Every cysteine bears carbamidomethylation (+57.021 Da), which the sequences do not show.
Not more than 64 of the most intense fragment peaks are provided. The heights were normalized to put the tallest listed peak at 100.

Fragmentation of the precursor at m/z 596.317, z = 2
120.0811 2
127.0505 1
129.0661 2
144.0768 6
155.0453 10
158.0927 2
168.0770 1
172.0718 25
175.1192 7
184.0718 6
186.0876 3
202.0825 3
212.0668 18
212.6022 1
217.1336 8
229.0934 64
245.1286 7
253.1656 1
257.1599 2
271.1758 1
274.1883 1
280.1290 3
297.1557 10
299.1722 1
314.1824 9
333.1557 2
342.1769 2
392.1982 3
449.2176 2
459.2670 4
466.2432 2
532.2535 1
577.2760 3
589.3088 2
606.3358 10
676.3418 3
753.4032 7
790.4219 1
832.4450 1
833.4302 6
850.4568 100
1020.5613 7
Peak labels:
- imm F, 120.0811
- a1, 144.0768
- y1-NH3, 158.0927
- b1, 172.0718
- y1, 175.1192
- GQ internal, 186.0876
- b2-NH3, 212.0668
- PF-CO internal, 217.1336
- b2, 229.0934
- PF internal, 245.1286
- y2-NH3, 257.1599
- y2, 274.1883
- a3, 314.1824
- FGQ internal, 333.1557
- b3, 342.1769
- PFF internal, 392.1982
- PFFG internal, 449.2176
- y4, 459.2670
- PFFGQ internal, 577.2760
- y5-NH3, 589.3088
- y5, 606.3358
- PFFGQV internal, 676.3418
- y6, 753.4032
- y7-NH3, 833.4302
- y7, 850.4568
- y9, 1020.5613
Call: [Carbamyl]-QGIPFFGQVR
Confidence: high, 85%
Molecular formula: C55H82N16O14
Calculated mass: 1190.6196 Da

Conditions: Species of origin: Homo sapiens. Conditions of this sample: material: serum; clinical group: HLA-conferred type 1 diabetes risk. Proteins were subjected to digestion with trypsin. Data were collected with HCD fragmentation on Q Exactive HF.